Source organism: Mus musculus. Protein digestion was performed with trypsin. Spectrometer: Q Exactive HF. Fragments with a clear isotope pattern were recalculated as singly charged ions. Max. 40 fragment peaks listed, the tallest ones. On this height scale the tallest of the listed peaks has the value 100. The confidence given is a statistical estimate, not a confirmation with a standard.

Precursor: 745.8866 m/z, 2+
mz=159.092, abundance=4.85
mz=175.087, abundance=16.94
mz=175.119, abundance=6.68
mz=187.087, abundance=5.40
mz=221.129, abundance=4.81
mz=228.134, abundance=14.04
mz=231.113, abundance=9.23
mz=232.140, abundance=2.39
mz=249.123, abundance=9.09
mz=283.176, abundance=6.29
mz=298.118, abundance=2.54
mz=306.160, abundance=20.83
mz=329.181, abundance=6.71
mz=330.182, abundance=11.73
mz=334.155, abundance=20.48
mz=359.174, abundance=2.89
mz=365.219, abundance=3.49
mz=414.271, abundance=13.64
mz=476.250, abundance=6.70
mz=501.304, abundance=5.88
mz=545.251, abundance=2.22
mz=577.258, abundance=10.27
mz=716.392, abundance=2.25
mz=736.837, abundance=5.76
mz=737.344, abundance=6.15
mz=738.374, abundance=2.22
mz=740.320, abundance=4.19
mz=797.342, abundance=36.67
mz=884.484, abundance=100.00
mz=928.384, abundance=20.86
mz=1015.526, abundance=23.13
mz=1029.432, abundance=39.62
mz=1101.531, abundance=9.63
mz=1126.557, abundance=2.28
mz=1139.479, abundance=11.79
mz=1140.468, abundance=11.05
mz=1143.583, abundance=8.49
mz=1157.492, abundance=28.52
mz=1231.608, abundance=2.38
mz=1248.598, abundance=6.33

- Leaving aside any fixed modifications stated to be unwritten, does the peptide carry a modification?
  No, nothing to report.

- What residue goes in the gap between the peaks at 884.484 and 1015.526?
  Delta = 131.042; match: methionine (M) (residue mass 131.040).

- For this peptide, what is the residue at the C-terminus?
  The residue is lysine (K).

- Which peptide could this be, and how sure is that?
  FTVQMPASQSPAVK
P(correct): 0.99

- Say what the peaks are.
  221.129	a2
231.113	b2-18
249.123	b2
329.181	int TVQ
330.182	b3-18
359.174	int VQM
414.271	y4
476.250	b4
501.304	y5
716.392	y7
884.484	y9
1015.526	y10
1126.557	y11-17
1143.583	y11

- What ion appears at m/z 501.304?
  The ion at m/z 501.304 is y5, corresponding to the last 5 residues (SPAVK), charge 1+.

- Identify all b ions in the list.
  b2 and b4.

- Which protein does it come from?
  Transcription initiation factor TFIID subunit 9 (Taf9, Q8VI33), residues 187 to 200.

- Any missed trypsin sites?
  The peptide contains none.